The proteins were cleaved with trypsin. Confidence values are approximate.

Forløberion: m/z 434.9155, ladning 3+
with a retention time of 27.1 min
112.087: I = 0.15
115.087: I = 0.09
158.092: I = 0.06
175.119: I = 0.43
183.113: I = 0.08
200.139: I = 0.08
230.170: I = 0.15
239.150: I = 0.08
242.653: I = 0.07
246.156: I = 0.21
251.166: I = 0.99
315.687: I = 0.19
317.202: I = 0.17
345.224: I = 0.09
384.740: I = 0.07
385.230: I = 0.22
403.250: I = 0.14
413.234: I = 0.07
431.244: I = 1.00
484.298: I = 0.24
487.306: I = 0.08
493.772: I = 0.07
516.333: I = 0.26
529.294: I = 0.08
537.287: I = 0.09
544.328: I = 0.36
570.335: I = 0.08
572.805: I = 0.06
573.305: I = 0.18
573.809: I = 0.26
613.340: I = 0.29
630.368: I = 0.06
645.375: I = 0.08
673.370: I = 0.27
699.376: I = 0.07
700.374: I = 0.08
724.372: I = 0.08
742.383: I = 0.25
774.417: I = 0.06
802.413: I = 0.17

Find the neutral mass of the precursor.
1301.725 Da, obtained as 3 × (m/z − 1.00728).

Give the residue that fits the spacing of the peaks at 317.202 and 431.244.
The gap amounts to 114.042; the matching residue is asparagine (N) at residue mass 114.043.

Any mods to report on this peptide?
Yes. Reportable: a TMT 6/10/11-plex tag on the N-terminus.

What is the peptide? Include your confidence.
[TMT6plex]-SNIEEVRAR
Probability correct: 99%

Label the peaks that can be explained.
m/z 431.244: b2
m/z 251.166: y4 2+
m/z 175.119: y1
m/z 544.328: b3
m/z 613.340: y5-NH3
m/z 673.370: b4
m/z 516.333: a3
m/z 742.383: y6-NH3
m/z 484.298: y4-NH3
m/z 385.230: y3-NH3
m/z 246.156: y2
m/z 315.687: y5 2+
m/z 317.202: b1
m/z 802.413: b5
m/z 112.087: immonium R-NH3
m/z 230.170: cleaved tag
m/z 403.250: a2
m/z 529.294: b7 2+
m/z 645.375: a4
m/z 242.653: y4-NH3 2+
m/z 413.234: b2-H2O
m/z 493.772: y8 2+
m/z 158.092: y1-NH3
m/z 774.417: a5
m/z 630.368: y5

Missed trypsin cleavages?
n = 1; after R7.

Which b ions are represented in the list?
b1, b2, b3, b4, b5 and b7.

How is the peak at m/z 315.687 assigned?
m/z 315.687 = y5 2+; the last 5 residues (EVRAR), charge 2+.